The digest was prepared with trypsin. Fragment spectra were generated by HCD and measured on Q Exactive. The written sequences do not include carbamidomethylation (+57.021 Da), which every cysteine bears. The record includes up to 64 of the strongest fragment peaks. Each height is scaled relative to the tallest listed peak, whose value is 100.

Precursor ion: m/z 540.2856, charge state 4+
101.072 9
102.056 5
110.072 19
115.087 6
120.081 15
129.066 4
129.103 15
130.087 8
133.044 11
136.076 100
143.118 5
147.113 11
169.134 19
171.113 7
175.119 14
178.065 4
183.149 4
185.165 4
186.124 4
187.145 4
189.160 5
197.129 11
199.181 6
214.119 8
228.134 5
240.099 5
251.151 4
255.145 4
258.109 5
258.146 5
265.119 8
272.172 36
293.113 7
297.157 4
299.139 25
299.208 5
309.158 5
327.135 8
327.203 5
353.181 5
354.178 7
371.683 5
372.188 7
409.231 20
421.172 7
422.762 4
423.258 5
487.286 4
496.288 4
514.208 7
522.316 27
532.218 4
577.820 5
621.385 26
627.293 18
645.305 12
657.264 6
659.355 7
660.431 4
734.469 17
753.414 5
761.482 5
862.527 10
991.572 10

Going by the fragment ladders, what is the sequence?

The 4+ precursor ion, m/z 540.2856, has neutral mass 2157.113 Da.

y series, read from the C-terminus, beginning at water plus a proton (19.018):
y1 175.119: +156.101 = R
y2 272.172: +97.053 = P
y3 409.231: +137.059 = H
y4 522.316: +113.085 = L/I
y5 621.385: +99.069 = V
y6 734.469: +113.084 = L/I
y7 862.527: +128.058 = Q
y8 991.572: +129.045 = E
From the final y ion to the whole peptide (MH+): 1166.55 = an open gap

b ladder as read from the N-terminus, with a proton (1.007) as the base:
b? 372.188: +371.181 = an open gap
b? 532.218: +160.030 = C(+57.02)
b? 645.305: +113.087 = L/I

Given the precursor mass, the b ion at 645.305 and the y ion at 991.572 break bonds that are 522.25 apart: an open gap

The steps fix [gap 371.181]CL[gap 522.25]EQLVLHPR, where a mass stands for residues that they leave open. Leu and Ile weigh the same, so both are written L.

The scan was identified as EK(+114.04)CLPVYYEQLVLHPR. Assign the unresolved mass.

- EK(+114.04): calculated 371.180, observed 371.181
- PVYY: calculated 522.248, observed 522.25
The peptide's calculated mass is 2157.104 Da.

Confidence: 99%
Fragment matches: [(175.119, "y1"), (272.172, "y2"), (409.231, "y3"), (522.316, "y4"), (621.385, "y5"), (734.469, "y6"), (862.527, "y7"), (991.572, "y8"), (496.288, "y8++"), (577.820, "y9++"), (659.355, "y10++"), (372.188, "b2"), (532.218, "b3"), (645.305, "b4"), (371.683, "b5++"), (255.145, "y2-NH3"), (423.258, "y7-NH3++"), (487.286, "y8-H2O++"), (354.178, "b2-H2O"), (514.208, "b3-H2O"), (627.293, "b4-H2O"), (102.056, "a1"), (169.134, "int(PV-CO)"), (197.129, "int(PV)"), (240.099, "int(EQ-H2O)"), (251.151, "int(LH)"), (258.109, "int(EQ)"), (265.119, "int(YE-CO)"), (293.113, "int(YE)"), (299.139, "int(YY-CO)"), (327.135, "int(YY)"), (421.172, "int(YEQ)"), (101.072, "immonium Q"), (110.072, "immonium H"), (133.044, "immonium C(cam)"), (136.076, "immonium Y")]